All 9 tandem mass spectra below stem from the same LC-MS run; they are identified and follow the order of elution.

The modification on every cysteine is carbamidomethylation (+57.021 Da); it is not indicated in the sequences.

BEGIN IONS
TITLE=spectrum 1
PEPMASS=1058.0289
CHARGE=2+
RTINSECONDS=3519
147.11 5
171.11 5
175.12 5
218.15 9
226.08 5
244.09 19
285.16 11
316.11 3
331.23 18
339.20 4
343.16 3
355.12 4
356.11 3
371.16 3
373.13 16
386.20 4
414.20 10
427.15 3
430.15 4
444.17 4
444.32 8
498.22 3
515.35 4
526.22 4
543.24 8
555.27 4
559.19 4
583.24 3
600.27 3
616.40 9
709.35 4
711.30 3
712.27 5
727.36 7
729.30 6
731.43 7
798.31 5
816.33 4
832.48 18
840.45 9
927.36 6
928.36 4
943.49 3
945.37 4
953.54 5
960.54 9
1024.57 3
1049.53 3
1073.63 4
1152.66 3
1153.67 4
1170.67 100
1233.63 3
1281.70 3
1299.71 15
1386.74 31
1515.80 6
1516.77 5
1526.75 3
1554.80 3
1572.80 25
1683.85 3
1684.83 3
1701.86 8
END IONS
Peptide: AVNEEGESEPLQTDTAILAK 0.99
Precursor error: +2.5 ppm
Peak assignments: 147.11 (y1+), 171.11 (b2+), 218.15 (y2+), 226.08 (int(NE-H2O)), 244.09 (int(NE)), 285.16 (b3+), 316.11 (int(EEG)), 331.23 (y3+), 339.20 (int(PLQ)), 343.16 (int(VNE)), 355.12 (int(NEE-H2O)), 373.13 (int(NEE)), 386.20 (a4+), 414.20 (b4+), 430.15 (int(NEEG)), 444.32 (y4+), 515.35 (y5+), 526.22 (b5-NH3+), 543.24 (b5+), 555.27 (int(PLQTD)), 583.24 (b6-NH3+), 600.27 (b6+), 616.40 (y6+), 711.30 (b7-H2O+), 712.27 (b7-NH3+), 729.30 (b7+), 731.43 (y7+), 816.33 (b8+), 832.48 (y8+), 927.36 (b9-H2O+), 928.36 (b9-NH3+), 943.49 (y9-NH3+), 945.37 (b9+), 960.54 (y9+), 1073.63 (y10+), 1152.66 (y11-H2O+), 1170.67 (y11+), 1281.70 (y12-H2O+), 1299.71 (y12+), 1386.74 (y13+), 1515.80 (y14+), 1554.80 (y15-H2O+), 1572.80 (y15+), 1683.85 (y16-H2O+), 1684.83 (y16-NH3+), 1701.86 (y16+)

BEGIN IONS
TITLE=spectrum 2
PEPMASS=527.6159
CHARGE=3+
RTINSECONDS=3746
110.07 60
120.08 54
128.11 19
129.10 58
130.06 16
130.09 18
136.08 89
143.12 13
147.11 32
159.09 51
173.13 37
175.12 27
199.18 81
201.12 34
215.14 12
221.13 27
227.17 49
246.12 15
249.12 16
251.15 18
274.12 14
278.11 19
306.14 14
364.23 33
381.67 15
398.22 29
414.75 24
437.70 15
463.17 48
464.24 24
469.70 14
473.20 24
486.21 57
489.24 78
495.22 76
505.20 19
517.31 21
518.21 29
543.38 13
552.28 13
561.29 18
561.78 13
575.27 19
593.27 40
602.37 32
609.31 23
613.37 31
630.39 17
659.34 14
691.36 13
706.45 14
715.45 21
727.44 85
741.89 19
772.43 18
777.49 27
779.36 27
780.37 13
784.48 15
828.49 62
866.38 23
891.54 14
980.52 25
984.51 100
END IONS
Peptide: KLFVGGLSWETTDK 0.90
Precursor error: +0.8 ppm
Peak assignments: 120.08 (immonium F), 129.10 (y1-H2O+), 130.09 (y1-NH3+), 147.11 (y1+), 159.09 (immonium W), 381.67 (y6-NH3++), 464.24 (y4+), 575.27 (y5-H2O+), 593.27 (y5+), 602.37 (b6+), 715.45 (b7+), 779.36 (y6+), 784.48 (b8-H2O+), 866.38 (y7+)
Further peaks fit a co-eluting peptide: LITPLTLQR, charge 2, m/z 527.83; its peaks: 175.12 (y1+), 227.17 (b2+), 517.31 (y4+), 630.39 (y5+), 727.44 (y6+), 828.49 (y7+)

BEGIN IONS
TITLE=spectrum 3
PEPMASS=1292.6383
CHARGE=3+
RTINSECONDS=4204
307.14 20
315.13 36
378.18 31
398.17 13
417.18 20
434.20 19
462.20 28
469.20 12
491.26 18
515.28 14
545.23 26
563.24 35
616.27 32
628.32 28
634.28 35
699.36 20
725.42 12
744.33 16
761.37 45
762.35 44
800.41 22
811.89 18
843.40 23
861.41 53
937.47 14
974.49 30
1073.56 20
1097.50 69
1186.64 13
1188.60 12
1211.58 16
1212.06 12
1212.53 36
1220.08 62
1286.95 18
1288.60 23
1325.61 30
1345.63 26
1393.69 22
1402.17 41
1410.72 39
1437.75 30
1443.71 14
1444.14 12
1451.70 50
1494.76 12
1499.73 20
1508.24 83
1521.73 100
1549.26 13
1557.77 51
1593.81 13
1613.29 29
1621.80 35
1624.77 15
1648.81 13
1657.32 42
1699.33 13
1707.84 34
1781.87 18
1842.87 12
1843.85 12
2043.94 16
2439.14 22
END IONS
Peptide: GAADFTAQVIVLNHPGQISNGYTPVLDCHTAHIACK 0.99
Precursor error: +1.2 ppm
Peak assignments: 307.14 (y2+), 315.13 (b4+), 378.18 (y3+), 434.20 (a5+), 462.20 (b5+), 491.26 (y4+), 545.23 (b6-H2O+), 563.24 (b6+), 616.27 (b7-H2O+), 628.32 (y5+), 634.28 (b7+), 699.36 (y6+), 744.33 (b8-H2O+), 761.37 (y13++), 762.35 (b8+), 800.41 (y7+), 811.89 (y14++), 843.40 (b9-H2O+), 861.41 (b9+), 937.47 (y8+), 974.49 (b10+), 1073.56 (b11+), 1097.50 (y9+), 1186.64 (b12+), 1211.58 (y22-NH3++), 1212.53 (y10+), 1220.08 (y22++), 1286.95 (precursor-NH3+++), 1288.60 (y23++), 1325.61 (y11+), 1345.63 (y24++), 1402.17 (y25++), 1437.75 (b14+), 1451.70 (y26++), 1499.73 (y27-NH3++), 1508.24 (y27++), 1521.73 (y13+), 1549.26 (y28-NH3++), 1557.77 (y28++), 1613.29 (y29-NH3++), 1621.80 (y29++), 1624.77 (b31++), 1648.81 (y30-NH3++), 1657.32 (y30++), 1699.33 (y31-NH3++), 1707.84 (y31++), 1842.87 (y16+), 2043.94 (y18+), 2439.14 (y22+)

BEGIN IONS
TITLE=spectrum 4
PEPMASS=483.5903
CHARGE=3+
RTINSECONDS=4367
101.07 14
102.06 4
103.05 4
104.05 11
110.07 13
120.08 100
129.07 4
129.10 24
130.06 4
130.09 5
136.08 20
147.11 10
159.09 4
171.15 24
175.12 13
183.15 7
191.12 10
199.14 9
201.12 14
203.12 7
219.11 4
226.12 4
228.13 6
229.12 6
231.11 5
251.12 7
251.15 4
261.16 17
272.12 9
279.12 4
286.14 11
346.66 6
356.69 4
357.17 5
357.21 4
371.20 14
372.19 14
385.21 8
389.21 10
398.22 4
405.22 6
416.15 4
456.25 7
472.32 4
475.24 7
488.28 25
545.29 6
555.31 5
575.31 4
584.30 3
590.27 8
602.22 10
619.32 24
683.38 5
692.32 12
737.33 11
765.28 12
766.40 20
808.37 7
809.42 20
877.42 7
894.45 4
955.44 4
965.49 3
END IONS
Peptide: VVGDLAQFMVQNK 0.99
Precursor error: -0.2 ppm
Peak assignments: 101.07 (immonium Q), 104.05 (immonium M), 120.08 (immonium F), 129.10 (y1-H2O+), 130.09 (y1-NH3+), 147.11 (y1+), 171.15 (a2+), 199.14 (b2+), 201.12 (int(DL-CO)), 203.12 (int(MV-CO)), 228.13 (int(VQ)), 229.12 (int(DL)), 231.11 (int(MV)), 251.12 (int(FM-CO)), 261.16 (y2+), 272.12 (int(VGD)), 279.12 (int(FM)), 286.14 (int(GDL)), 371.20 (b4+), 372.19 (y3-NH3+), 385.21 (int(VGDL)), 389.21 (y3+), 488.28 (y4+), 555.31 (b6+), 619.32 (y5+), 766.40 (y6+), 877.42 (y7-NH3+), 894.45 (y7+), 965.49 (y8+)

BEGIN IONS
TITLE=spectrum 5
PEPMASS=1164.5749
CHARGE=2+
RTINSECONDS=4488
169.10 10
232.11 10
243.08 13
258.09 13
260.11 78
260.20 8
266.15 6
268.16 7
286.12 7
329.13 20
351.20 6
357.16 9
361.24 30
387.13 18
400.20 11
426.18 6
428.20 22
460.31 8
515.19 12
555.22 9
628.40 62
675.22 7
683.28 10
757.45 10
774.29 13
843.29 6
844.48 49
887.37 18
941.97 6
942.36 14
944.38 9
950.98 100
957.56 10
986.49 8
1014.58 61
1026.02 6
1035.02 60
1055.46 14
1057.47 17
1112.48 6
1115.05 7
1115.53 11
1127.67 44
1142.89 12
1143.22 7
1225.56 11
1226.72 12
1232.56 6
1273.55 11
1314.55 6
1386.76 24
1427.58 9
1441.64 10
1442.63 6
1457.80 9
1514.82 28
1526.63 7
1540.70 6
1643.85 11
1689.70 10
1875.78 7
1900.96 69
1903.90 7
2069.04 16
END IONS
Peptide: VCPAPCEGACVLGISEPAVTIK 0.99
Precursor error: +1.2 ppm
Peak assignments: 169.10 (int(PA)), 232.11 (a2+), 258.09 (int(CP)), 260.11 (b2+), 260.20 (y2+), 266.15 (int(PAP)), 268.16 (int(PAV)), 329.13 (int(CPA)), 357.16 (b3+), 361.24 (y3+), 387.13 (int(PCE)), 400.20 (a4+), 426.18 (int(CPAP)), 428.20 (b4+), 460.31 (y4+), 515.19 (int(PCEGA)), 555.22 (int(PAPCE)), 628.40 (y6+), 675.22 (int(PCEGAC)), 757.45 (y7+), 844.48 (y8+), 941.97 (y18-H2O++), 950.98 (y18++), 957.56 (y9+), 986.49 (y19++), 1014.58 (y10+), 1026.02 (y20-H2O++), 1035.02 (y20++), 1127.67 (y11+), 1314.55 (b12+), 1386.76 (y13+), 1457.80 (y14+), 1514.82 (y15+), 1643.85 (y16+), 1900.96 (y18+), 2069.04 (y20+)

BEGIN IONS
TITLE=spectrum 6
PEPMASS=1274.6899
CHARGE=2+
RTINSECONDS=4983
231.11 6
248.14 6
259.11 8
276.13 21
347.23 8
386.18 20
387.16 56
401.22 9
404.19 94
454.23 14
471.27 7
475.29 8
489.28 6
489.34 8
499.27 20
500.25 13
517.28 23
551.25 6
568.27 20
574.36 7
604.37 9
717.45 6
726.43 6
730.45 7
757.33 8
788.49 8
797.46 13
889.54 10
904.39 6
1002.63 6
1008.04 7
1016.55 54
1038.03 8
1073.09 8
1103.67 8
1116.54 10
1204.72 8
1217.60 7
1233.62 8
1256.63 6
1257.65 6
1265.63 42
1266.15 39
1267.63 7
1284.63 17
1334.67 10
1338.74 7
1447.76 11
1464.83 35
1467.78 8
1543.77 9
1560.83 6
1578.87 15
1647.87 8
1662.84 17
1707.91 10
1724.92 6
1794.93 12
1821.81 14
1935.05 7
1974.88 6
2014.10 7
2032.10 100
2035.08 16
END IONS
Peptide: QFQIPGGLENPYTTLTALDLTKK 0.99
Precursor error: +2.7 ppm
Peak assignments: 248.14 (a2+), 259.11 (b2-NH3+), 276.13 (b2+), 386.18 (b3-H2O+), 387.16 (b3-NH3+), 404.19 (b3+), 454.23 (int(LENP)), 489.28 (a4+), 489.34 (y4+), 499.27 (b4-H2O+), 500.25 (b4-NH3+), 517.28 (b4+), 568.27 (int(PGGLEN)), 604.37 (y5+), 717.45 (y6+), 788.49 (y7+), 889.54 (y8+), 1002.63 (y9+), 1008.04 (y19-NH3++), 1016.55 (y19++), 1073.09 (y20++), 1103.67 (y10+), 1204.72 (y11+), 1266.15 (precursor-NH3++), 1464.83 (y13+), 1578.87 (y14+), 1707.91 (y15+), 1935.05 (y18+), 2014.10 (y19-H2O+), 2032.10 (y19+)
Further peaks fit a co-eluting peptide: ENTEGEYSGIEHEIVEGVVQSIK, charge 2, m/z 1273.62; its peaks: 347.23 (y3+), 475.29 (y4+), 574.36 (y5+), 730.45 (y7+)

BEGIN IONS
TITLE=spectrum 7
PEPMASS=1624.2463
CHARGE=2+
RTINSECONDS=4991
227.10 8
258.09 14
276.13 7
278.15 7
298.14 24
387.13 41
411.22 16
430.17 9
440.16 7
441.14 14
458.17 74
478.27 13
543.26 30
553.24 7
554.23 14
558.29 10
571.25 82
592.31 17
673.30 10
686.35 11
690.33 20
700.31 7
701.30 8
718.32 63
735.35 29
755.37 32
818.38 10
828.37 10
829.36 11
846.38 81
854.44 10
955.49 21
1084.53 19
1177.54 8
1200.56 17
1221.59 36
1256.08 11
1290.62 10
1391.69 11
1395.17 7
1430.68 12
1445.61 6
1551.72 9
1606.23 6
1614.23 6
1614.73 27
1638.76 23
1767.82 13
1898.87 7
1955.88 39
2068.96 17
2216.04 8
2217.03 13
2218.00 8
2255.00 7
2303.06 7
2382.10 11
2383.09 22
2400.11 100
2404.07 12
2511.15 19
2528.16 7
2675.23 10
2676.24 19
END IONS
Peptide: CPEALFQPSFLGM(+15.99)EACGIHETTYNSIMK 0.90
Precursor error: +8.8 ppm
Peak assignments: 258.09 (b2+), 278.15 (y2+), 298.14 (int(PEA)), 387.13 (b3+), 411.22 (int(PEAL)), 430.17 (a4+), 440.16 (b4-H2O+), 458.17 (b4+), 478.27 (y4+), 543.26 (a5+), 553.24 (b5-H2O+), 558.29 (int(PEALF)), 571.25 (b5+), 592.31 (y5+), 686.35 (int(PEALFQ)), 690.33 (a6+), 700.31 (b6-H2O+), 718.32 (b6+), 755.37 (y6+), 818.38 (a7+), 828.37 (b7-H2O+), 829.36 (b7-NH3+), 846.38 (b7+), 1177.54 (b10+), 1290.62 (b11+), 1430.68 (b13-CH4SO+), 2218.00 (y19+)

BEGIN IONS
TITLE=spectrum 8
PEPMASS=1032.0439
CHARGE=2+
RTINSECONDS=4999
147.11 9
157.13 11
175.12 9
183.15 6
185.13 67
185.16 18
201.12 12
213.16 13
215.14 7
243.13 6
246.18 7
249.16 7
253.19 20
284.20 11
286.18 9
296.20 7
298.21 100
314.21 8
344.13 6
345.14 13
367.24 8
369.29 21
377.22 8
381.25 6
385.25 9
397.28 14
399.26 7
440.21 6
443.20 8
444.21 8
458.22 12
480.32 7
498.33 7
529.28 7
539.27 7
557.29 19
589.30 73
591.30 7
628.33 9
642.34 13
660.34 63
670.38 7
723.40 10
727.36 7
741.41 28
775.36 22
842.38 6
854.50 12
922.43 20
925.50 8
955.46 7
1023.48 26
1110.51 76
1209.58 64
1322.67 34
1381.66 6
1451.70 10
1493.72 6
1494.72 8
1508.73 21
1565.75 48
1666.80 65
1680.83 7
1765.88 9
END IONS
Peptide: LALVTGGEIVSTFDAPDMVK 0.99
Precursor error: +3.7 ppm
Peak assignments: 147.11 (y1+), 157.13 (a2+), 185.13 (b2+), 185.16 (int(LV-CO)), 201.12 (int(VT)), 213.16 (int(LV)), 215.14 (int(EI-CO)), 243.13 (int(EI)), 246.18 (y2+), 284.20 (int(ALV)), 296.20 (int(LVT-H2O)), 298.21 (b3+), 314.21 (int(LVT)), 344.13 (int(PDM)), 345.14 (int(TGGE)), 369.29 (a4+), 377.22 (y3+), 397.28 (b4+), 443.20 (int(PDMV)), 480.32 (b5-H2O+), 498.33 (b5+), 589.30 (y5+), 660.34 (y6+), 723.40 (b8-H2O+), 741.41 (b8+), 775.36 (y7+), 854.50 (b9+), 922.43 (y8+), 1023.48 (y9+), 1110.51 (y10+), 1209.58 (y11+), 1322.67 (y12+), 1451.70 (y13+), 1508.73 (y14+), 1565.75 (y15+), 1666.80 (y16+), 1765.88 (y17+)

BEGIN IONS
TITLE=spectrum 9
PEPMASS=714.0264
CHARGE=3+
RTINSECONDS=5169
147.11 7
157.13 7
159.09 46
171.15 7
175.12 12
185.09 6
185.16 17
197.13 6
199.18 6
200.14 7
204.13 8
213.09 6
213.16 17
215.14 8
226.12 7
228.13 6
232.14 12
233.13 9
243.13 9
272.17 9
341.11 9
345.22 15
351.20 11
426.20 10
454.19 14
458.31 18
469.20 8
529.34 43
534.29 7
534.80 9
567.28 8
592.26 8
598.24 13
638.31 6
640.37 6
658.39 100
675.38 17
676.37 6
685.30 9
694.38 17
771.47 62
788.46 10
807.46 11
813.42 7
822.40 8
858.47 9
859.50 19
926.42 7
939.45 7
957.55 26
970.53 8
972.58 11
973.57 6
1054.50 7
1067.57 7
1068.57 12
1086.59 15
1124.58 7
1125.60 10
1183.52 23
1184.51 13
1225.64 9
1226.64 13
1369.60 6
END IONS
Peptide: DPQQEKEAQEWIEAIIGR 0.99
Precursor error: -1.1 ppm
Peak assignments: 159.09 (immonium W), 175.12 (y1+), 185.09 (a2+), 213.09 (b2+), 215.14 (int(IE-CO)), 226.12 (int(PQ)), 232.14 (y2+), 243.13 (int(IE)), 345.22 (y3+), 458.31 (y4+), 469.20 (b4+), 529.34 (y5+), 534.80 (y9-H2O++), 592.26 (b10++), 598.24 (b5+), 640.37 (y6-H2O+), 658.39 (y6+), 685.30 (b11++), 771.47 (y7+), 926.42 (b8+), 957.55 (y8+), 1068.57 (y9-H2O+), 1086.59 (y9+), 1183.52 (b10+), 1369.60 (b11+)
Further peaks fit a co-eluting peptide: VLINAMNGVTGPYITEIFGK, charge 3, m/z 713.05; its peaks: 147.11 (y1+), 204.13 (y2+), 213.16 (b2+), 351.20 (y3+), 694.38 (y6+), 807.46 (y7+), 1067.57 (y9+), 1225.64 (y11+)

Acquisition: The sample was obtained from Nasonia vitripennis. The proteins had been digested by trypsin. Recorded on Q Exactive HF.